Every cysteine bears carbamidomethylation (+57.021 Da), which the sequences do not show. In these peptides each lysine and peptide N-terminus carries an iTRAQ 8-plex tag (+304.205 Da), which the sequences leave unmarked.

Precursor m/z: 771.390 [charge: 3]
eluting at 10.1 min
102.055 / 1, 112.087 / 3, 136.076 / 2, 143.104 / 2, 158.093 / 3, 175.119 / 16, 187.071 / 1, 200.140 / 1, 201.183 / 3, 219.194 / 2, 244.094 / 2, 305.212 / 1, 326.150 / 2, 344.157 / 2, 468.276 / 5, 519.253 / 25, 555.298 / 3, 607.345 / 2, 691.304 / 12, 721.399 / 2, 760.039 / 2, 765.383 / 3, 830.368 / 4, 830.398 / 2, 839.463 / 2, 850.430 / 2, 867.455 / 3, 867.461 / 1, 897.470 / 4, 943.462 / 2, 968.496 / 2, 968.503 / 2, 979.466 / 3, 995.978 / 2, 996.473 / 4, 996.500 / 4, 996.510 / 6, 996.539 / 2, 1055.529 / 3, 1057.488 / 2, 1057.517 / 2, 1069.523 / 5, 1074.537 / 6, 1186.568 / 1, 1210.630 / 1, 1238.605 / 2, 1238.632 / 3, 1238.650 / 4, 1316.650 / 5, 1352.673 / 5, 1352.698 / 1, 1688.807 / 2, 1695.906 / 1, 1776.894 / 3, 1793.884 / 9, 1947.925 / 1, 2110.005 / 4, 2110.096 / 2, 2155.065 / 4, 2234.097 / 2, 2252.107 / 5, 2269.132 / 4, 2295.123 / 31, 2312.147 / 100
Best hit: YRNEELENLRGDGTGER
Probability: 99%
Modified residues: only the fixed ones; Elemental formula: C88[13C]7H154N31[15N]O35; Bond coverage: 10 of 16; Order not fixed by the main ion series: N3-E4, L9-R10, G11-D12, G13-E16
Matched peaks: Imm-E (102.06); Imm-R-NH3 (112.09); Imm-Y (136.08); y1-NH3+ (158.09); y1+ (175.12); GE internal (187.07); NE internal (244.09); intact tag (305.21); y3-NH3+ (344.16); b1+ (468.28); y5+ (519.25); b6++ (555.30); b2-NH3+ (607.35); y7+ (691.30); b3-NH3+ (721.40); p-H2O+++ (765.38); y8-NH3+ (830.37); a4+ (839.46); b4-NH3+ (850.43); b4+ (867.46); b12++ (897.47); y9-NH3+ (943.46); b5-NH3+ (979.47); b15-NH3++ (996.50); b5+ (996.51); y10-NH3+ (1057.49); b16++ (1069.52); y10+ (1074.54); a7+ (1210.63); b7+ (1238.63); y12+ (1316.65); b8+ (1352.67); y15+ (1688.81); b12-NH3+ (1776.89); b12+ (1793.88); p+ (2312.15)

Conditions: Organism: Arachis hypogaea. Experimental condition: run type: fraction series; material: shell; extract: high-pH reversed-phase peptide fraction; itraq channels: mixed treatment conditions. The protease here was trypsin. Mass spectrometer used: TripleTOF 5600.